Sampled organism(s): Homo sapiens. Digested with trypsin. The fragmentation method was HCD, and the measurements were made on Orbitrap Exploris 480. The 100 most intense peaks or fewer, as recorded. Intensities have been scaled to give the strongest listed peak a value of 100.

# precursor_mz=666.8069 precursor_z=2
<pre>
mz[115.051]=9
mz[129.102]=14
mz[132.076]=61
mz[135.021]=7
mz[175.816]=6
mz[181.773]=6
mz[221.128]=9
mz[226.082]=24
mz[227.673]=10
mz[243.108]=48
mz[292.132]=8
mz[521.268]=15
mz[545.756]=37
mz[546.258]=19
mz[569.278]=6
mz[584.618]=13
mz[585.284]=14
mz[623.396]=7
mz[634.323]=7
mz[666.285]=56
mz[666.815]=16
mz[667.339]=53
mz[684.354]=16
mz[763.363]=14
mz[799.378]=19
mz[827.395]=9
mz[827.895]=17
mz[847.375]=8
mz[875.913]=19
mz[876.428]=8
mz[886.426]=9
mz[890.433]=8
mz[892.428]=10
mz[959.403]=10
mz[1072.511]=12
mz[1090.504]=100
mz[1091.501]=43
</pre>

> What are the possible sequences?
NQPTEEKVDC(cam)I [99%]

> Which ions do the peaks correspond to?
b2-NH3 at 226.082 | b2 at 243.108 | y2 at 292.132 | y9^2+ at 545.756 | y9^2+ isotope at 546.258 | internal PTEEK at 585.284 | y5 at 634.323 | internal PTEEKV at 684.354 | y6 at 763.363 | b7 at 827.395 | y9 at 1090.504 | y9 isotope at 1091.501

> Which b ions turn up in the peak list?
b2 and b7.

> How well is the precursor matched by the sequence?
Using the theoretical m/z of 666.8086, one obtains an error of -2.6 ppm.